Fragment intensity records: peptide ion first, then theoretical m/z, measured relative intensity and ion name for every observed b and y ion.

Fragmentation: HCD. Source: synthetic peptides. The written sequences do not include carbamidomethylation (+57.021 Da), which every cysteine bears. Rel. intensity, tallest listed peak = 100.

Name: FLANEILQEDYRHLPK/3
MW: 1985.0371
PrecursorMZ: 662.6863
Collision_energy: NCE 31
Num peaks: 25
147.113 19 y1
244.166 100 y2
261.160 62 b2
332.197 6 b3
357.250 16 y3
407.240 5 y6++
446.240 1 b4
494.309 3 y4
529.275 3 y8++
575.282 4 b5
593.304 12 y9++
649.846 27 y10++
688.366 1 b6
706.388 18 y11++
770.910 10 y12++
813.473 16 y6
827.931 23 y13++
863.450 64 y14++
919.992 11 y15++
920.473 15 b15++
928.500 8 y7
1057.542 12 y8
1058.552 7 b9
1185.601 13 y9
1298.685 15 y10

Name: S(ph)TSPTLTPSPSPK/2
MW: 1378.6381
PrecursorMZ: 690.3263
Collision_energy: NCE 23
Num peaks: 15
244.166 8 y2
269.053 27 b2
356.085 21 b3
428.250 10 y4
512.787 100 y10++
515.282 3 y5
554.186 6 b5
556.303 29 y11++
612.335 74 y6
667.270 12 b6
713.383 88 y7
768.318 10 b7
826.467 19 y8
927.515 8 y9
1024.567 89 y10

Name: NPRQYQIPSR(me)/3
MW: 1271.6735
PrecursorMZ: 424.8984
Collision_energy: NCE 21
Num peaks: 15
187.113 16 y3++
189.135 4 y1
276.167 6 y2
330.167 6 b5++
373.219 100 y3
394.196 50 b6++
450.738 9 b7++
486.303 18 y4
496.263 5 b4
531.296 4 y8++
579.823 17 y9++
614.362 4 y5
659.326 8 b5
787.385 34 b6
900.469 6 b7

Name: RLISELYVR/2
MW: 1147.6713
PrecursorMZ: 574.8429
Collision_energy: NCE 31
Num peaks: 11
175.119 100 y1
274.187 4 y2
437.251 5 y3
550.335 47 y4
599.351 42 b5
712.435 48 b6
766.409 25 y6
875.499 69 b7
879.493 28 y7
974.567 45 b8
992.578 50 y8

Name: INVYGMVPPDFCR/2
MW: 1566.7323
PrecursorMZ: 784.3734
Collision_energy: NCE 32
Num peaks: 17
175.119 4 y1
228.134 46 b2
327.203 17 b3
335.150 1 y2
396.179 2 y6++
482.218 22 y3
547.287 2 b5
597.245 5 y4
678.328 4 b6
694.298 4 y5
777.396 3 b7
791.350 100 y6
890.419 18 y7
1021.459 8 y8
1078.481 35 y9
1241.544 26 y10
1340.613 6 y11

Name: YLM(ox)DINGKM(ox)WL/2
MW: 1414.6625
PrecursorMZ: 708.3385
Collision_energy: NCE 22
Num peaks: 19
132.102 8 y1
277.155 46 b2
318.181 54 y2
424.190 23 b3
465.217 23 y3
539.217 38 b4
549.752 23 b9++
570.265 46 y9++
626.807 23 y10++
642.791 100 b10++
650.333 46 y5
652.301 46 b5
764.376 85 y6
766.344 15 b6
877.460 15 y7
951.460 38 b8
992.487 54 y8
1098.496 77 b9
1139.522 69 y9

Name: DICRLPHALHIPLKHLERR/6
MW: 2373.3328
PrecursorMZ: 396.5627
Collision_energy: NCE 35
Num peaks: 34
166.114 5 y2++
175.119 45 y1
229.118 3 b2
237.473 10 y5+++
273.129 3 b4++
287.177 9 y4++
298.153 2 b7+++
317.866 2 y7+++
331.220 10 y2
350.217 47 y8+++
355.706 34 y5++
378.197 1 b6++
405.213 2 b10+++
419.754 51 y6++
433.598 4 y10+++
446.727 14 b7++
460.263 4 y3
471.293 2 y11+++
476.296 62 y7++
482.245 11 b8++
494.972 1 y12+++
524.822 100 y8++
538.787 8 b9++
540.658 1 y13+++
545.250 5 b4
573.347 6 y4
581.364 5 y9++
607.317 2 b10++
649.894 2 y10++
658.334 3 b5
706.436 1 y11++
710.406 3 y5
963.483 1 b8
1076.567 3 b9

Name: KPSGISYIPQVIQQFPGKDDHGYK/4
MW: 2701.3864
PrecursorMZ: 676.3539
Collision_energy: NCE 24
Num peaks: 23
367.198 3 y3
423.740 2 b8++
472.266 1 b9++
483.293 1 b5
504.257 4 y4
508.743 2 y9++
511.588 1 y13+++
536.295 3 b10++
570.325 3 b6
585.830 3 b11++
619.648 100 y16+++
646.307 2 y11++
657.343 2 y17+++
710.336 5 y12++
733.388 38 b7
766.878 18 y13++
816.412 17 y14++
846.472 46 b8
880.442 7 y15++
928.968 61 y16++
1016.480 4 y9
1071.583 2 b10
1170.652 1 b11

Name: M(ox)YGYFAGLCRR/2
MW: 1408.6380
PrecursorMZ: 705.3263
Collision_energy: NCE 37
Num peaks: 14
175.119 100 y1
311.106 59 b2
331.220 6 y2
366.700 12 y6++
368.127 41 b3
440.235 24 y7++
491.251 6 y3
521.766 18 y8++
550.277 41 y9++
631.809 76 y10++
661.356 18 y5
732.393 12 y6
879.462 12 y7
1099.547 12 y9

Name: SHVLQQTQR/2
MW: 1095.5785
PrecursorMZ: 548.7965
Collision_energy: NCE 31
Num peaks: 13
175.119 27 y1
225.098 100 b2
303.178 14 y2
324.167 45 b3
404.225 4 y3
437.251 6 b4
505.281 15 y8++
532.284 34 y4
565.309 1 b5
660.342 28 y5
773.426 80 y6
872.495 100 y7
1009.554 8 y8

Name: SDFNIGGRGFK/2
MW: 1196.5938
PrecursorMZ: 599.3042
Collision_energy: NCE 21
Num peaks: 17
147.113 9 y1
203.066 3 b2
294.181 3 y2
350.135 4 b3
351.203 4 y3
424.741 6 y8++
464.178 17 b4
498.275 100 y9++
555.788 5 y10++
564.325 4 y5
577.262 15 b5
621.347 51 y6
734.431 10 y7
847.406 3 b8
848.474 10 y8
904.427 2 b9
1051.496 8 b10

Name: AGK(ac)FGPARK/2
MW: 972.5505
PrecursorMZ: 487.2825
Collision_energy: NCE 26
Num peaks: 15
129.066 3 b2
147.113 6 y1
299.171 100 b3
303.214 4 y2
338.200 2 y6++
414.230 5 b8++
423.253 42 y7++
446.240 8 b4
451.764 41 y8++
471.304 23 y4
503.261 5 b5
528.325 84 y5
675.394 100 y6
827.452 6 b8
902.521 1 y8

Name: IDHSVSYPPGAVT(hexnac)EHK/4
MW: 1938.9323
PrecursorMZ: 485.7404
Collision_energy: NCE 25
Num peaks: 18
147.113 5 y1
229.118 1 b2
284.172 12 y2
320.158 2 b6++
366.177 7 b3
380.196 5 y9+++
401.690 8 b7++
413.214 1 y3
450.217 21 b8++
453.209 9 b4
498.743 1 b9++
521.264 47 y8++
527.254 4 b10++
552.278 13 b5
562.772 1 b11++
569.791 100 y9++
639.310 36 b6
802.373 85 b7